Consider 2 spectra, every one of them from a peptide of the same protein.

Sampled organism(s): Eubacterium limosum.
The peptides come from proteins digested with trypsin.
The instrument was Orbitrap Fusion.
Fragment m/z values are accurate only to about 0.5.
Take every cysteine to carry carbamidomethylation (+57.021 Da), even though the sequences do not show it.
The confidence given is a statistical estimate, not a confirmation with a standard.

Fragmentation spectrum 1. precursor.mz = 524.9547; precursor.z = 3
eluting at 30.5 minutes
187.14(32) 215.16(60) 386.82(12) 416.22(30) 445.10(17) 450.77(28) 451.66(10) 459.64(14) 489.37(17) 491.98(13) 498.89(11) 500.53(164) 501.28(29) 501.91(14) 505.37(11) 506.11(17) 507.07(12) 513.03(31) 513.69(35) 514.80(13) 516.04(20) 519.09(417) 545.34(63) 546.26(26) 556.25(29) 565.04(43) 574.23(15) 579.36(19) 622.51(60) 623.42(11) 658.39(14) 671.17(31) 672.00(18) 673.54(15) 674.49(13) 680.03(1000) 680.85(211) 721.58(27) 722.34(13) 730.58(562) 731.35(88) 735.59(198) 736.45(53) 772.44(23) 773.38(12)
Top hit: LTDDEVKNIEGVLK (firm)
Ion assignments: 680.03 is y12^2, 730.58 is y13^2, 519.09 is precursor-H2O^3, 500.53 is y9^2, 545.34 is y5, 215.16 is b2, 622.51 is y11^2, 565.04 is y10^2, 187.14 is a2, 416.22 is y4, 450.77 is y8^2, 721.58 is y13-H2O^2, 772.44 is y7, 773.38 is y7+i

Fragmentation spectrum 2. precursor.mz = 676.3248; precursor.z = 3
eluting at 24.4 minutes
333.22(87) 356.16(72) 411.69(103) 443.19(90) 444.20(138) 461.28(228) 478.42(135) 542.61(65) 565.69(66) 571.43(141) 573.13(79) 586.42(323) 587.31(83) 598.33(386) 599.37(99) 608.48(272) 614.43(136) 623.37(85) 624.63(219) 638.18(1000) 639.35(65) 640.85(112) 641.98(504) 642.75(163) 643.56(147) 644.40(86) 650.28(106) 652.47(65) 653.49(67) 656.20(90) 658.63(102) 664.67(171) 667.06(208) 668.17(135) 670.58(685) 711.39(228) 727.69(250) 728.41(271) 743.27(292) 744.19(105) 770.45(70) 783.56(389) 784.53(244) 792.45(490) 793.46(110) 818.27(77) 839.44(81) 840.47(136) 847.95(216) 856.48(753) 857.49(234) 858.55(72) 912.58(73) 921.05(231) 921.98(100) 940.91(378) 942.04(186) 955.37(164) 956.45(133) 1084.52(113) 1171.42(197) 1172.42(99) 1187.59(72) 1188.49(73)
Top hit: DAEKEGLISEDELHQGEK (firm)
Ion assignments: 638.18 is y17^3, 856.48 is b8 or y15^2, 670.58 is precursor-H2O^3, 792.45 is y14^2, 783.56 is y14-H2O^2 or b14^2, 598.33 is y5, 940.91 is b17^2, 586.42 is y10^2, 743.27 is b7, 921.05 is y16^2, 461.28 is y4, 711.39 is y6, 1171.42 is y10, 955.37 is y8, 444.20 is b4, 840.47 is y7, 478.42 is y8^2, 1084.52 is y9, 744.19 is b7+i, 1172.42 is y10+i, 599.37 is y5+i, 443.19 is y4-H2O, 333.22 is y3, 573.13 is b5, 1187.59 is b11, 542.61 is y9^2

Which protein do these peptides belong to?
Ribosome-recycling factor (frr, A0AAC9QXQ1).

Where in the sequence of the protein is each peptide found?
DAEKEGLISEDELHQGEK (141-158), LTDDEVKNIEGVLK (163-176).

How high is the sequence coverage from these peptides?
Coverage: 32 of 185 residues, 17%.